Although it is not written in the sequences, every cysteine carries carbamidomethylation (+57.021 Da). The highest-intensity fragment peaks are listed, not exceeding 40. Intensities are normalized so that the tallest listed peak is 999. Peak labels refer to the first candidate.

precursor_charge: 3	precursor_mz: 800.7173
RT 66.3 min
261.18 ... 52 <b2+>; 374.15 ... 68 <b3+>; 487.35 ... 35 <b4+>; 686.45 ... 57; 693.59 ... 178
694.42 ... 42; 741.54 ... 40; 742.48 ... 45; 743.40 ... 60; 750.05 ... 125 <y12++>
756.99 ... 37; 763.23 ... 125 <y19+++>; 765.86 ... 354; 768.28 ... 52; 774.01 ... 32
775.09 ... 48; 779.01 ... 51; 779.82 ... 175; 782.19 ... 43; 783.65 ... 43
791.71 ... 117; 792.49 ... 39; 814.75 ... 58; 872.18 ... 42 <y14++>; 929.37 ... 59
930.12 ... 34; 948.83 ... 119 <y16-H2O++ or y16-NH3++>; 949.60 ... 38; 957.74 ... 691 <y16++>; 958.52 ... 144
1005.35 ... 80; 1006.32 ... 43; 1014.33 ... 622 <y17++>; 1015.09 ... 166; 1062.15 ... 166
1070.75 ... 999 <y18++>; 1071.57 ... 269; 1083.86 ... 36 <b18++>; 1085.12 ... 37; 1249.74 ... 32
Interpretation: LM[Oxidation]ILGNDEPYNNEFKKDESK
Est. probability: 90%
Other possibilities: none close
Molecular formula: C104H162N26O37S
Calculated mass: 2399.1315 Da
Explained intensity: 53%
Cleavages seen: 7 of 19
Neutral mass: 2399.130 Da

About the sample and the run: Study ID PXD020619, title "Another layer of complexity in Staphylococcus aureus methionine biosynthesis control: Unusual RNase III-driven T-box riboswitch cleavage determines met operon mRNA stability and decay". Sample organism: Staphylococcus aureus subsp. aureus str. Newman. The sample: strain: Newman; material: cells; medium: chemically defined medium without methionine; treatment: methionine addition after methionine deprivation; dose: 10 mM methionine; time: 60 min after methionine addition; method: Orbitrap Elite, label-free. Protease for the digest: trypsin. Precursor fragmentation: CID. Fragment masses are of low resolution, good to about 0.5 m/z.